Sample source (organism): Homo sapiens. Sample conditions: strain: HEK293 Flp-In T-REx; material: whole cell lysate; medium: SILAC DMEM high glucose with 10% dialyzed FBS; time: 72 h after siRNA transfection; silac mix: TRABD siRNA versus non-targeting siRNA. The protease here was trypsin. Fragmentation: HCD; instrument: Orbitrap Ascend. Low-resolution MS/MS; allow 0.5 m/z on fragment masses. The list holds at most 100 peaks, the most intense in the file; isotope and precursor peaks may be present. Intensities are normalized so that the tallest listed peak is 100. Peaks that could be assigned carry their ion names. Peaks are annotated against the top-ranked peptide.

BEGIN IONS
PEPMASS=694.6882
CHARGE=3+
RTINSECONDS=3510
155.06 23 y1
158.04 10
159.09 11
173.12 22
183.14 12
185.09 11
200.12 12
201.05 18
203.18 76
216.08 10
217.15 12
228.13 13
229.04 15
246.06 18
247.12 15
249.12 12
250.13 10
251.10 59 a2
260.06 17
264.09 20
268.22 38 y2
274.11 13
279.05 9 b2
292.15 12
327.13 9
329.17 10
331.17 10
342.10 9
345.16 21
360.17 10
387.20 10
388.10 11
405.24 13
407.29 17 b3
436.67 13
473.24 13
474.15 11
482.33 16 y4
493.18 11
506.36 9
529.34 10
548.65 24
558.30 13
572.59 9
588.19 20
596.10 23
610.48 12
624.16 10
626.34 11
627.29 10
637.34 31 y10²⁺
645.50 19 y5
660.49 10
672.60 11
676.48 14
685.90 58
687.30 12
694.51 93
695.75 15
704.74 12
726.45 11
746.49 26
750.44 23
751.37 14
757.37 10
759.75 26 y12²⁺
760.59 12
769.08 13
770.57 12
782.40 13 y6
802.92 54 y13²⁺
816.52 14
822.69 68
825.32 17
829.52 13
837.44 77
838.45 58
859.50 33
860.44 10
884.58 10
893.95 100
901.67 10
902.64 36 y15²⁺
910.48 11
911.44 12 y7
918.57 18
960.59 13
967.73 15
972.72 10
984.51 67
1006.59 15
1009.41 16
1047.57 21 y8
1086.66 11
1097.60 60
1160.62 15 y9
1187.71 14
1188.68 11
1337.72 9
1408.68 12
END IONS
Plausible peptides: {"FMQASEDLLK[Label:13C(6)15N(2)]EHYVDLK[Label:13C(6)15N(2)]": "99%"}
Formula: C81[13C]12H144N18[15N]4O29S; Precursor error: -2.2 ppm; Explained intensity: 19%; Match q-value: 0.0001; Measured neutral mass: 2081.043 Da; Order not fixed by the main ion series: F1-M2, E6-D7, V14-D15